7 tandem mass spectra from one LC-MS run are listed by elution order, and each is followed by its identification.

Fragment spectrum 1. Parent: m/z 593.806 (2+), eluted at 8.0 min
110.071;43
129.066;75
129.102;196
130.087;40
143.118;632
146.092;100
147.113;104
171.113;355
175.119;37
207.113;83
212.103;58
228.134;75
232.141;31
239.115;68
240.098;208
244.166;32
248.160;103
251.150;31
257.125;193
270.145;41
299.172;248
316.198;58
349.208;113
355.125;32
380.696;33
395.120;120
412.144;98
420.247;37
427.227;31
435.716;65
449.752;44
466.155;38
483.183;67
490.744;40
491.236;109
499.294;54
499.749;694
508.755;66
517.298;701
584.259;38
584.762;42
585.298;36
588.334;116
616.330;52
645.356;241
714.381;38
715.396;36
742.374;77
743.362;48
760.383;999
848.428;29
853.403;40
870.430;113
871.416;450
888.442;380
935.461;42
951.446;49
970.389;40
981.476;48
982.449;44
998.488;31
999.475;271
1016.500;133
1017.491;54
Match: AVQQN(deam)GAPATTK
How sure: 99%
Close rivals: n/a
Bonds covered: 10 of 11 | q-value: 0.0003
Explained peaks:
110.071;43 (?)
129.066;75 (int(GA))
129.102;196 (y1-H2O)
130.087;40 (y1-NH3)
143.118;632 (a2)
146.092;100 (?)
147.113;104 (y1)
171.113;355 (b2)
175.119;37 (?)
207.113;83 (?)
212.103;58 (?)
228.134;75 (int(VQ))
232.141;31 (?)
239.115;68 (?)
240.098;208 (?)
244.166;32 (?)
248.160;103 (y2)
251.150;31 (?)
257.125;193 (int(QQ))
270.145;41 (int(PAT))
299.172;248 (b3)
316.198;58 (?)
349.208;113 (y3)
355.125;32 (?)
380.696;33 (y8++)
395.120;120 (?)
412.144;98 (?)
420.247;37 (y4)
427.227;31 (b4)
435.716;65 (y9-H2O++)
449.752;44 (?)
466.155;38 (?)
483.183;67 (?)
490.744;40 (?)
491.236;109 (?)
499.294;54 (?)
499.749;694 (y10-H2O++)
508.755;66 (y10++)
517.298;701 (y5)
584.259;38 (?)
584.762;42 (?)
585.298;36 (prec-NH3++)
588.334;116 (y6)
616.330;52 (?)
645.356;241 (y7)
714.381;38 (?)
715.396;36 (?)
742.374;77 (y8-H2O)
743.362;48 (y8-NH3)
760.383;999 (y8)
848.428;29 (?)
853.403;40 (?)
870.430;113 (y9-H2O)
871.416;450 (y9-NH3)
888.442;380 (y9)
935.461;42 (?)
951.446;49 (?)
970.389;40 (?)
981.476;48 (?)
982.449;44 (?)
998.488;31 (y10-H2O)
999.475;271 (y10-NH3)
1016.500;133 (y10)
1017.491;54 (?)

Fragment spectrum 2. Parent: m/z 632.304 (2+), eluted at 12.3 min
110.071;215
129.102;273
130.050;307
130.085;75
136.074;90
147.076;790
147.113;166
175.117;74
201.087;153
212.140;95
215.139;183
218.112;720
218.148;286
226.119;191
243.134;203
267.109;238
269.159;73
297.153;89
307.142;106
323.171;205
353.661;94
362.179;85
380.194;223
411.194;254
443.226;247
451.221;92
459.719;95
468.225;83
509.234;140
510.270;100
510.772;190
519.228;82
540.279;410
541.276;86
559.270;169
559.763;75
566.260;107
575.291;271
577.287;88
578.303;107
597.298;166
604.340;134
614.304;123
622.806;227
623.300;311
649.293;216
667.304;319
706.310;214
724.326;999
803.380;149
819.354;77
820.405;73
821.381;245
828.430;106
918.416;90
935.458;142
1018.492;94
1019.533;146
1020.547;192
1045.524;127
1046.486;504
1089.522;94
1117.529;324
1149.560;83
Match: HEIEGTGPPQAQ
How sure: 99%
Close rivals: n/a
Bonds covered: 10 of 11 | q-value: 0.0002 | Cleavage: one end was not made by the enzyme
Explained peaks:
110.071;215 (Imm-H)
129.102;273 (?)
130.050;307 (y1-NH3)
130.085;75 (?)
136.074;90 (?)
147.076;790 (y1)
147.113;166 (?)
175.117;74 (?)
201.087;153 (y2-NH3)
212.140;95 (?)
215.139;183 (int(EI-CO))
218.112;720 (y2)
218.148;286 (?)
226.119;191 (int(PQ))
243.134;203 (int(EI))
267.109;238 (b2)
269.159;73 (?)
297.153;89 (int(PQA))
307.142;106 (?)
323.171;205 (int(PPQ))
353.661;94 (b7-H2O++)
362.179;85 (b3-H2O)
380.194;223 (b3)
411.194;254 (b8++)
443.226;247 (y4)
451.221;92 (?)
459.719;95 (b9++)
468.225;83 (?)
509.234;140 (b4)
510.270;100 (?)
510.772;190 (?)
519.228;82 (?)
540.279;410 (y5)
541.276;86 (?)
559.270;169 (b11++)
559.763;75 (?)
566.260;107 (b5)
575.291;271 (?)
577.287;88 (?)
578.303;107 (?)
597.298;166 (y6)
604.340;134 (?)
614.304;123 (?)
622.806;227 (?)
623.300;311 (prec-H2O++)
649.293;216 (b6-H2O)
667.304;319 (b6)
706.310;214 (b7-H2O)
724.326;999 (b7)
803.380;149 (b8-H2O)
819.354;77 (?)
820.405;73 (?)
821.381;245 (b8)
828.430;106 (?)
918.416;90 (?)
935.458;142 (?)
1018.492;94 (a10)
1019.533;146 (?)
1020.547;192 (?)
1045.524;127 (?)
1046.486;504 (b10)
1089.522;94 (?)
1117.529;324 (b11)
1149.560;83 (?)

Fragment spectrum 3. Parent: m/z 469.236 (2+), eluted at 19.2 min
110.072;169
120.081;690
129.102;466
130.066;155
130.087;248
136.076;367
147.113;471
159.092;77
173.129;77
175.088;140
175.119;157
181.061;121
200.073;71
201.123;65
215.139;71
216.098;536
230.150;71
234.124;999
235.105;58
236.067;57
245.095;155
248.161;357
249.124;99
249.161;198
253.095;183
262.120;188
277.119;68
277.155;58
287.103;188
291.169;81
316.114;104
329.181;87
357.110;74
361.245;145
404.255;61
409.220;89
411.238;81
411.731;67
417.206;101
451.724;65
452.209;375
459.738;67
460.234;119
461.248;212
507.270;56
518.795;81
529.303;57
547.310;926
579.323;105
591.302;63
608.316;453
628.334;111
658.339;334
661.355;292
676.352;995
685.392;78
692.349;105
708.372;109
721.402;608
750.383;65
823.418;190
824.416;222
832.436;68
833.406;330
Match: NFEGEITK
How sure: 99%
Close rivals: n/a
Bonds covered: 6 of 7 | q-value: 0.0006 | Cleavage: one end was not made by the enzyme
Explained peaks:
110.072;169 (?)
120.081;690 (Imm-F)
129.102;466 (y1-H2O)
130.066;155 (?)
130.087;248 (y1-NH3)
136.076;367 (?)
147.113;471 (y1)
159.092;77 (?)
173.129;77 (?)
175.088;140 (?)
175.119;157 (?)
181.061;121 (?)
200.073;71 (?)
201.123;65 (?)
215.139;71 (int(IT))
216.098;536 (?)
230.150;71 (y2-H2O)
234.124;999 (a2)
235.105;58 (?)
236.067;57 (?)
245.095;155 (b2-NH3)
248.161;357 (y2)
249.124;99 (int(FE-CO))
249.161;198 (?)
253.095;183 (?)
262.120;188 (b2)
277.119;68 (int(FE))
277.155;58 (?)
287.103;188 (?)
291.169;81 (?)
316.114;104 (int(EGE))
329.181;87 (?)
357.110;74 (?)
361.245;145 (y3)
404.255;61 (?)
409.220;89 (?)
411.238;81 (?)
411.731;67 (?)
417.206;101 (?)
451.724;65 (?)
452.209;375 (?)
459.738;67 (?)
460.234;119 (prec-H2O++)
461.248;212 (?)
507.270;56 (?)
518.795;81 (?)
529.303;57 (y5-H2O)
547.310;926 (y5)
579.323;105 (?)
591.302;63 (?)
608.316;453 (?)
628.334;111 (?)
658.339;334 (y6-H2O)
661.355;292 (?)
676.352;995 (y6)
685.392;78 (?)
692.349;105 (?)
708.372;109 (?)
721.402;608 (?)
750.383;65 (?)
823.418;190 (y7)
824.416;222 (?)
832.436;68 (?)
833.406;330 (?)

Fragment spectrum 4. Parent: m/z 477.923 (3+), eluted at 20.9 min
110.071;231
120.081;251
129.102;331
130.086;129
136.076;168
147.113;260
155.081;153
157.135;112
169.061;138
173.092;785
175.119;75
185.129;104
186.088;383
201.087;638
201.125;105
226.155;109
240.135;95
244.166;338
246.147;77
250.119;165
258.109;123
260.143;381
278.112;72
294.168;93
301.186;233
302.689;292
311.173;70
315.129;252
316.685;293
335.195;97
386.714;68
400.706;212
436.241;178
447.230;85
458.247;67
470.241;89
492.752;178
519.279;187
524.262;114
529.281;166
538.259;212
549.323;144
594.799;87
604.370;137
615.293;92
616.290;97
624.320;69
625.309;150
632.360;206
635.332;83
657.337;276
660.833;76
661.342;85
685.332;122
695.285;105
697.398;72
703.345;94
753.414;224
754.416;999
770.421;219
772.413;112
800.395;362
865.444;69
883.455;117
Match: HRPQLPEGC(cam)LPK
How sure: 99%
Close rivals: n/a
Bonds covered: 8 of 11 | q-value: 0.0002 | Cleavage: one end was not made by the enzyme
Explained peaks:
110.071;231 (Imm-H)
120.081;251 (?)
129.102;331 (y1-H2O)
130.086;129 (y1-NH3)
136.076;168 (?)
147.113;260 (y1)
155.081;153 (?)
157.135;112 (?)
169.061;138 (?)
173.092;785 (?)
175.119;75 (?)
185.129;104 (?)
186.088;383 (?)
201.087;638 (?)
201.125;105 (?)
226.155;109 (y2-H2O)
240.135;95 (?)
244.166;338 (y2)
246.147;77 (?)
250.119;165 (?)
258.109;123 (?)
260.143;381 (b4++)
278.112;72 (?)
294.168;93 (b2)
301.186;233 (?)
302.689;292 (?)
311.173;70 (?)
315.129;252 (?)
316.685;293 (b5++)
335.195;97 (?)
386.714;68 (?)
400.706;212 (y7++)
436.241;178 (?)
447.230;85 (?)
458.247;67 (b8++)
470.241;89 (?)
492.752;178 (?)
519.279;187 (b4)
524.262;114 (?)
529.281;166 (?)
538.259;212 (b9++)
549.323;144 (?)
594.799;87 (b10++)
604.370;137 (a5)
615.293;92 (?)
616.290;97 (?)
624.320;69 (?)
625.309;150 (?)
632.360;206 (b5)
635.332;83 (?)
657.337;276 (?)
660.833;76 (?)
661.342;85 (?)
685.332;122 (y6-H2O)
695.285;105 (?)
697.398;72 (?)
703.345;94 (y6)
753.414;224 (?)
754.416;999 (?)
770.421;219 (?)
772.413;112 (?)
800.395;362 (y7)
865.444;69 (?)
883.455;117 (?)

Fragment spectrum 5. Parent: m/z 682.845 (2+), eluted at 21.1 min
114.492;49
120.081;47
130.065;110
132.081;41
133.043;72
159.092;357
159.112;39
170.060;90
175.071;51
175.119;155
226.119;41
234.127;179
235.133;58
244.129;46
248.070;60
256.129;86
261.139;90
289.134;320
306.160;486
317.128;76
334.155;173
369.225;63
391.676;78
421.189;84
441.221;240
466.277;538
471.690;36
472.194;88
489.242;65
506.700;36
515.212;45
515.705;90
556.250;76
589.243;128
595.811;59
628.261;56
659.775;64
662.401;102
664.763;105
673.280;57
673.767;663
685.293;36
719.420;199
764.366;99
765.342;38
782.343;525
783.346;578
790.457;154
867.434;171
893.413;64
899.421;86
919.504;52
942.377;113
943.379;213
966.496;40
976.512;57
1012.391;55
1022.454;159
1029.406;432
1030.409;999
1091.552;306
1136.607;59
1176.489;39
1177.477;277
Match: SSVN(deam)GEAGPVPPPR
How sure: 99%
Close rivals: n/a
Bonds covered: 10 of 13 | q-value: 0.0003
Explained peaks:
114.492;49 (?)
120.081;47 (?)
130.065;110 (?)
132.081;41 (?)
133.043;72 (?)
159.092;357 (?)
159.112;39 (?)
170.060;90 (?)
175.071;51 (b2)
175.119;155 (y1)
226.119;41 (int(AGP))
234.127;179 (?)
235.133;58 (?)
244.129;46 (?)
248.070;60 (?)
256.129;86 (b3-H2O)
261.139;90 (?)
289.134;320 (?)
306.160;486 (?)
317.128;76 (?)
334.155;173 (?)
369.225;63 (y3)
391.676;78 (?)
421.189;84 (?)
441.221;240 (?)
466.277;538 (y4)
471.690;36 (?)
472.194;88 (?)
489.242;65 (?)
506.700;36 (?)
515.212;45 (?)
515.705;90 (?)
556.250;76 (?)
589.243;128 (?)
595.811;59 (y12++)
628.261;56 (b7-H2O)
659.775;64 (?)
662.401;102 (y6)
664.763;105 (?)
673.280;57 (?)
673.767;663 (?)
685.293;36 (?)
719.420;199 (y7)
764.366;99 (?)
765.342;38 (?)
782.343;525 (?)
783.346;578 (?)
790.457;154 (y8)
867.434;171 (?)
893.413;64 (?)
899.421;86 (b10)
919.504;52 (y9)
942.377;113 (?)
943.379;213 (?)
966.496;40 (?)
976.512;57 (y10)
1012.391;55 (?)
1022.454;159 (?)
1029.406;432 (?)
1030.409;999 (?)
1091.552;306 (y11)
1136.607;59 (?)
1176.489;39 (?)
1177.477;277 (?)

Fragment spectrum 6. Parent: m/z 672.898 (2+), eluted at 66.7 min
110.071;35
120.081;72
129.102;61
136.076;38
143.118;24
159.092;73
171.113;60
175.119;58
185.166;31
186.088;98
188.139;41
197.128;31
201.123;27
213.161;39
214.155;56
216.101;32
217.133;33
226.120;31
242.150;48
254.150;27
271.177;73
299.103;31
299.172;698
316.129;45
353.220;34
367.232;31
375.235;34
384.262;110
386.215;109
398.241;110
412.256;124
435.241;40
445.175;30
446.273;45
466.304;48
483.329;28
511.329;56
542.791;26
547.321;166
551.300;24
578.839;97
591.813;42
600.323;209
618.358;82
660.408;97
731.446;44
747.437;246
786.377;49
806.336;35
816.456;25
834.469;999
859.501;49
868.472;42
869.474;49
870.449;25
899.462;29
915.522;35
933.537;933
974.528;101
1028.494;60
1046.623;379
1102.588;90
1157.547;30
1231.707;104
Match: IGQIVSSITASLR
How sure: 99%
Close rivals: n/a
Bonds covered: 11 of 12 | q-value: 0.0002 | Cleavage: one end was not made by the enzyme
Explained peaks:
110.071;35 (?)
120.081;72 (?)
129.102;61 (?)
136.076;38 (?)
143.118;24 (a2)
159.092;73 (?)
171.113;60 (b2)
175.119;58 (y1)
185.166;31 (int(IV-CO))
186.088;98 (int(GQ))
188.139;41 (?)
197.128;31 (?)
201.123;27 (int(SI))
213.161;39 (int(IV))
214.155;56 (int(QI-CO))
216.101;32 (?)
217.133;33 (?)
226.120;31 (?)
242.150;48 (int(QI))
254.150;27 (?)
271.177;73 (a3)
299.103;31 (?)
299.172;698 (b3)
316.129;45 (?)
353.220;34 (?)
367.232;31 (?)
375.235;34 (y3)
384.262;110 (a4)
386.215;109 (?)
398.241;110 (int(GQIV))
412.256;124 (b4)
435.241;40 (?)
445.175;30 (?)
446.273;45 (y4)
466.304;48 (?)
483.329;28 (a5)
511.329;56 (b5)
542.791;26 (?)
547.321;166 (y5)
551.300;24 (?)
578.839;97 (y11-H2O++)
591.813;42 (?)
600.323;209 (?)
618.358;82 (?)
660.408;97 (y6)
731.446;44 (?)
747.437;246 (y7)
786.377;49 (?)
806.336;35 (?)
816.456;25 (y8-H2O)
834.469;999 (y8)
859.501;49 (?)
868.472;42 (?)
869.474;49 (?)
870.449;25 (?)
899.462;29 (?)
915.522;35 (y9-H2O)
933.537;933 (y9)
974.528;101 (?)
1028.494;60 (?)
1046.623;379 (y10)
1102.588;90 (?)
1157.547;30 (?)
1231.707;104 (y12)

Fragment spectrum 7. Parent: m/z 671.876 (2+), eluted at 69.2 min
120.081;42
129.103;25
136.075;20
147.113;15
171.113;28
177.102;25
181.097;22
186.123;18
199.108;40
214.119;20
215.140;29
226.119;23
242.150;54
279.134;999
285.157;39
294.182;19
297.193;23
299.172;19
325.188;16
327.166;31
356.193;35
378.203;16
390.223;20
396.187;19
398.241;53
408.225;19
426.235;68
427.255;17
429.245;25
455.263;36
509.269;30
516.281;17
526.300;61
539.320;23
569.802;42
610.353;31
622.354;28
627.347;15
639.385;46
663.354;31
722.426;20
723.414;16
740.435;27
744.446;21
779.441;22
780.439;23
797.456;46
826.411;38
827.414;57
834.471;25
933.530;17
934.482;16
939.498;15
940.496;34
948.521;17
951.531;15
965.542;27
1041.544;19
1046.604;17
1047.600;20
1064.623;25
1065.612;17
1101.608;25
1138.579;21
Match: LQNVAITGPAVPY
How sure: 99%
Close rivals: n/a
Bonds covered: 9 of 12 | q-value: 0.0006 | Cleavage: one end was not made by the enzyme
Explained peaks:
120.081;42 (?)
129.103;25 (?)
136.075;20 (Imm-Y)
147.113;15 (?)
171.113;28 (int(VA))
177.102;25 (?)
181.097;22 (?)
186.123;18 (int(NV-CO))
199.108;40 (?)
214.119;20 (int(NV))
215.140;29 (int(IT))
226.119;23 (int(GPA))
242.150;54 (b2)
279.134;999 (y2)
285.157;39 (int(NVA))
294.182;19 (?)
297.193;23 (?)
299.172;19 (?)
325.188;16 (int(GPAV))
327.166;31 (int(TGPA))
356.193;35 (b3)
378.203;16 (y3)
390.223;20 (?)
396.187;19 (?)
398.241;53 (int(NVAI))
408.225;19 (?)
426.235;68 (?)
427.255;17 (?)
429.245;25 (?)
455.263;36 (b4)
509.269;30 (b5-NH3)
516.281;17 (?)
526.300;61 (b5)
539.320;23 (?)
569.802;42 (?)
610.353;31 (?)
622.354;28 (b6-NH3)
627.347;15 (?)
639.385;46 (b6)
663.354;31 (prec-NH3++)
722.426;20 (b7-H2O)
723.414;16 (b7-NH3)
740.435;27 (b7)
744.446;21 (?)
779.441;22 (b8-H2O)
780.439;23 (b8-NH3)
797.456;46 (b8)
826.411;38 (?)
827.414;57 (?)
834.471;25 (?)
933.530;17 (?)
934.482;16 (?)
939.498;15 (?)
940.496;34 (?)
948.521;17 (b10-NH3)
951.531;15 (?)
965.542;27 (b10)
1041.544;19 (?)
1046.604;17 (b11-H2O)
1047.600;20 (b11-NH3)
1064.623;25 (b11)
1065.612;17 (?)
1101.608;25 (y11)
1138.579;21 (?)

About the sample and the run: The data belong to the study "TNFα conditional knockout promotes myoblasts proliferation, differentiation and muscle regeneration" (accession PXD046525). organism=Mus musculus. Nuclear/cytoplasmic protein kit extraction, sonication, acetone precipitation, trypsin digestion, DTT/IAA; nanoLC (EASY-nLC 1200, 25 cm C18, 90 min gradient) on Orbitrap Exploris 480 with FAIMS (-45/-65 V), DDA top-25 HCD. Sample conditions: material: primary myoblasts; genotype: floxed control (Tnf flox); time: 2 days differentiation; extract: cytoplasmic protein fraction. Digest: trypsin. Fragmentation: HCD; instrument: Orbitrap Exploris 480.